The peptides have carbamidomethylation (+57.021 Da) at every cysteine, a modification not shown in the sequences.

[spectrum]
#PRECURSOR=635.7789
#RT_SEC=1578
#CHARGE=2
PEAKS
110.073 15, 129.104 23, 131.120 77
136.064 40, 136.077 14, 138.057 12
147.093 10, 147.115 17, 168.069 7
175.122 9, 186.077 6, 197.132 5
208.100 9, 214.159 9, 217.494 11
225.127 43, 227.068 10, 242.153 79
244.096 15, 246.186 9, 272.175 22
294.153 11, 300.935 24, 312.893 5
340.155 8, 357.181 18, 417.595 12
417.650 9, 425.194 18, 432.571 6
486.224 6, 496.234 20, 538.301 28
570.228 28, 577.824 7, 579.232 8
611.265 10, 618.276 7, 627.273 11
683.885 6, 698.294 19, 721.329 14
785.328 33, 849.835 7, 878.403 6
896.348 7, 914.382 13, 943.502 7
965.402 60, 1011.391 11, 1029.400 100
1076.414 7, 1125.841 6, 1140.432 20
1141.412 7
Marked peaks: 147.12 y1, 294.15 y2, 425.19 y3, 496.23 y4, 611.27 y5, 698.29 y6, 785.33 y7, 1029.40 y9, 579.23 y10²⁺, 242.15 b2, 357.18 b3, 486.22 b4, 129.10 y1-H2O, 721.33 y7-CH4SO, 965.40 y9-CH4SO, 1011.39 y9-H2O, 1140.43 y10-NH3, 570.23 y10-H2O²⁺, 225.13 b2-NH3, 340.16 b3-NH3, 214.16 a2, 244.10 int(QD)
Rank 1: LQDESSDAMM[Oxidation]K
Confidence: 95%
Could also be: LQDESSDAM[Oxidation]MK, probability 5%
The doubt is over which residue is modified.
Modifications: oxidation on M10
Monoisotopic mass: 1269.5217 Da
Backbone bonds with an ion: 10 of 10
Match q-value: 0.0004
From protein: LXG domain-containing protein (RAK27_02910, A0AAW9JZ42)
Protein positions: 123-133
Protein's organism: Carnobacterium maltaromaticum
Observed mass: 1269.543 Da
Residues the ladder does not order: none

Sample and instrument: The sample: material: bacterial cells; medium: meat simulation medium; time: exponential growth phase. For digestion, trypsin was used. Spectra from Q Exactive HF-X, fragmentation method HCD.